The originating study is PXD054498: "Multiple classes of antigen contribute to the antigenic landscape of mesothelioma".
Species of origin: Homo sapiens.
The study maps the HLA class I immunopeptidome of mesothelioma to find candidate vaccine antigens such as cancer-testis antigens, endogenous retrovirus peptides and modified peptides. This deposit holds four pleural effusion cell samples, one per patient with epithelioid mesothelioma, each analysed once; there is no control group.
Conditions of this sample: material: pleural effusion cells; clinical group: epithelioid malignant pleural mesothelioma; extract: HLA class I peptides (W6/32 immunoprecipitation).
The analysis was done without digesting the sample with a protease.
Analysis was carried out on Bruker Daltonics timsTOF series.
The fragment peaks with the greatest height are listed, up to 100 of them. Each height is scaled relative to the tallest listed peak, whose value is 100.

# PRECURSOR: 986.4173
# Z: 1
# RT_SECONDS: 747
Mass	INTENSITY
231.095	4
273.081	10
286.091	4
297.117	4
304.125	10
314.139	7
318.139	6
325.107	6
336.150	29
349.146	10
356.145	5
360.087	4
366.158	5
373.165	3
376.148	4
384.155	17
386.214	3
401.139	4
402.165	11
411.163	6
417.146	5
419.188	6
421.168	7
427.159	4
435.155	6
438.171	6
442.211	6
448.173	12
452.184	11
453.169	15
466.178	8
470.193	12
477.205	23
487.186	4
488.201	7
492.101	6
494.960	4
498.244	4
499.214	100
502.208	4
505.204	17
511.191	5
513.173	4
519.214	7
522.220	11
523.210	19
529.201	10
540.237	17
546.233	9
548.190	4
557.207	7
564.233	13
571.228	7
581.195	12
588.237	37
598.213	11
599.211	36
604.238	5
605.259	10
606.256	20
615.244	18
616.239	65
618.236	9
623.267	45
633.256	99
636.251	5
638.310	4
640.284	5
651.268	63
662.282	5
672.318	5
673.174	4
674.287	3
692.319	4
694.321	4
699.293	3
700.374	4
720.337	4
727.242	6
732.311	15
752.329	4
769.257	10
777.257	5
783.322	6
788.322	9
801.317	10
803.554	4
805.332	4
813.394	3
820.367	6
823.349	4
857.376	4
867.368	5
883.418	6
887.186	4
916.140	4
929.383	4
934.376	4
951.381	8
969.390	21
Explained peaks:
y3+: 336.15
y4+: 499.21
y7+: 801.32
y8+: 929.38
b3+: 314.14
b5+: 488.20
b6+: 651.27
b8+: 805.33
y3-H2O+: 318.14
y7-H2O+: 783.32
b5-H2O+: 470.19
b6-H2O+: 633.26
a6+: 623.27
parent-NH3+: 969.39
QSSY internal: 466.18
Hits: {"GQQSSYPGY": 0.65, "YGQQSSYPG": 0.35}
Different peptides fit this precursor.
Precursor neutral mass: 985.410 Da